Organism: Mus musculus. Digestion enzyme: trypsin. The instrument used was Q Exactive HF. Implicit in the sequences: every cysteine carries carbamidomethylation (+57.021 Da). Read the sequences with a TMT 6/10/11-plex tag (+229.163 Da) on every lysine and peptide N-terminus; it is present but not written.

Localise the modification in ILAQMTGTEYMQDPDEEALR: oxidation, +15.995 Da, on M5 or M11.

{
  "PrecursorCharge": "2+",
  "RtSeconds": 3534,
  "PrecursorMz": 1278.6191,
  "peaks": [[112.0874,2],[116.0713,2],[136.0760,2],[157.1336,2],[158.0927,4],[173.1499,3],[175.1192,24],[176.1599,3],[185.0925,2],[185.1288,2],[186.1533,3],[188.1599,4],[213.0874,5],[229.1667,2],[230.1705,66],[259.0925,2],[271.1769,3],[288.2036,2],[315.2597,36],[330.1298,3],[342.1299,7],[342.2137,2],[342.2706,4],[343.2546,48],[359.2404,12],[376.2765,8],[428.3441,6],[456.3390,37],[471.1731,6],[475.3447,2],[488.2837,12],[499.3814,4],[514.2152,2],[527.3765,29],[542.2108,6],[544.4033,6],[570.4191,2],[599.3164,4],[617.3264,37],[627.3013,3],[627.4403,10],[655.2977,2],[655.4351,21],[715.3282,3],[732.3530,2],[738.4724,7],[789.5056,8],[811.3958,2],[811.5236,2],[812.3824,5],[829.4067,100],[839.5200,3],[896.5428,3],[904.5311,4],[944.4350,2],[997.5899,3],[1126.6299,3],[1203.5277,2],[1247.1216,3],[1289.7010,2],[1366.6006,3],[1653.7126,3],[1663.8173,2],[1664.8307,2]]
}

Take y10 at 1203.5277, y11 at 1366.6006 and y14 at 1653.7126: this evidence fits M5 and not M11. M5 is the modified position, so the peptide reads ILAQM(+15.99)TGTEYMQDPDEEALR.

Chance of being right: 0.99
Explained peaks: imm R-NH3 112.0874, imm Y 136.0760, int. LA-CO 157.1336, y1-NH3 158.0927, y1 175.1192, int. DP-CO 185.0925, int. LA 185.1288, int. DP 213.0874, cleaved tag 230.1705, int. EE 259.0925, y2-NH3 271.1769, y2 288.2036, a1 315.2597, int. EEA 330.1298, int. PDE 342.1299, y3-NH3 342.2137, b1 343.2546, y3 359.2404, a2 428.3441, b2 456.3390, int. PDEE 471.1731, y4 488.2837, a3 499.3814, b3 527.3765, int. PDEEA 542.2108, y5-H2O 599.3164, y5 617.3264, a4 627.4403, int. PDEEAL 655.2977, b4 655.4351, y6-NH3 715.3282, y6 732.3530, b5-CH4SO 738.4724, y7-H2O 811.3958, y7-NH3 812.3824, y7 829.4067, b6-CH4SO 839.5200, b7-CH4SO 896.5428, y8 944.4350, b8-CH4SO 997.5899, b9-CH4SO 1126.6299, y10 1203.5277, b10-CH4SO 1289.7010, y11 1366.6006, y14 1653.7126, b13-CH4SO 1663.8173, b13-CH4SO isotope 1664.8307